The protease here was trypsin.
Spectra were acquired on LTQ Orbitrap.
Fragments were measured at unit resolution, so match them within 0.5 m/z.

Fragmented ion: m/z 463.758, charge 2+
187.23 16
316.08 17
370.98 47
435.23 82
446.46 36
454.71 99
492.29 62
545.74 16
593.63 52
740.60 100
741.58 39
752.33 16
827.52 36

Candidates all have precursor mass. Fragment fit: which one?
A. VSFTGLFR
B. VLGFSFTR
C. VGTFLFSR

A
Ion matches (b and y): 8 for A, 2 for B and 2 for C.

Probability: 99%
Fragment annotation:
- 740.60: y6
- 454.71: prec-H2O++
- 435.23: y3 or b4
- 492.29: y4
- 593.63: y5
- 370.98: y6++
- 741.58: y6 isotope
- 827.52: y7
- 316.08: b3-H2O
- 187.23: b2
- 752.33: b7